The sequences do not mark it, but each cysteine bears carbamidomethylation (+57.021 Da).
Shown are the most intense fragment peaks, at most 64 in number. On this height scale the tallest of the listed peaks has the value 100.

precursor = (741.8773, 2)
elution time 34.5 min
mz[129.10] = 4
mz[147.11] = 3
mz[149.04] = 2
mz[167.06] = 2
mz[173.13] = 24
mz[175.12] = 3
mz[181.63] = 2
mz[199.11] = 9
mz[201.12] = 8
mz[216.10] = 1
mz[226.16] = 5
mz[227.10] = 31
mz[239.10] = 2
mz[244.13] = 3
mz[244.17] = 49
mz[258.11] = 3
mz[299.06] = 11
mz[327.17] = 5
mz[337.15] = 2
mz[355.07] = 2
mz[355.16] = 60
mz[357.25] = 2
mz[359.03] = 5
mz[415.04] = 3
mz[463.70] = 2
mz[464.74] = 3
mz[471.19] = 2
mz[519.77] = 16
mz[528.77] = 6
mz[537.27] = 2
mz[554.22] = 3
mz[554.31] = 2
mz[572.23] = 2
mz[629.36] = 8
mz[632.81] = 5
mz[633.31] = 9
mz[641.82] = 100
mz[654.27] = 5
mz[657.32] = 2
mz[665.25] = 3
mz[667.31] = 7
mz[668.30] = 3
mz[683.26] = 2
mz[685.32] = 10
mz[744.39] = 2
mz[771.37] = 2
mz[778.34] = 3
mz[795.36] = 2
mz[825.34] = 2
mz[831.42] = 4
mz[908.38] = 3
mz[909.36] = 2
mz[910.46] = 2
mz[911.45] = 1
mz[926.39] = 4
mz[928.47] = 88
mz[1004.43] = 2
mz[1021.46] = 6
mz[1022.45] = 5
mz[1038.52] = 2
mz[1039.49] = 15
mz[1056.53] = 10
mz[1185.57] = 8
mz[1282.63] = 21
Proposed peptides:
- TVPEQPSDGNTIPK	0.99
Modified residues: none; Chemical formula: C63H103N17O24; Bond coverage: 10 of 13; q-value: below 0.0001; Protein match: CCAAT/enhancer-binding protein zeta (Cebpz, G3HX93); Protein positions: 143-156; Stretches of unproven order: T1-V2, G9-T11
Matched peaks: y1-H2O at 129.10, y1 at 147.11, a2 at 173.13, int PE-CO at 199.11, b2 at 201.12, int NT at 216.10, y2-H2O at 226.16, int PE at 227.10, y2 at 244.17, int EQ at 258.11, int PEQ-H2O at 337.15, int PEQ at 355.16, y3 at 357.25, y9²⁺ at 464.74, int PSDGN at 471.19, y10-H2O²⁺ at 519.77, y10²⁺ at 528.77, b5-H2O at 537.27, int PSDGNT at 572.23, y6 at 629.36, y12-H2O²⁺ at 632.81, y12-NH3²⁺ at 633.31, y12²⁺ at 641.82, int PEQPSD at 654.27, y7 at 744.39, y8 at 831.42, y9-H2O at 910.46, y9-NH3 at 911.45, y9 at 928.47, y10-H2O at 1038.52, y10 at 1056.53, y11 at 1185.57, y12 at 1282.63

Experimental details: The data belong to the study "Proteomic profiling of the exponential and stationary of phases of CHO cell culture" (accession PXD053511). Taxon: Cricetulus griseus. Experimental condition: strain: CHO-K1GS (non-antibody producing); material: cell pellet; medium: CD FortiCHO with 4 mM L-glutamine; treatment: cycloheximide before harvest; dose: 100 µg/ml for 5 min; time: 96 h (exponential phase). The protease here was trypsin. MS instrument: Orbitrap Eclipse | fragmentation: HCD.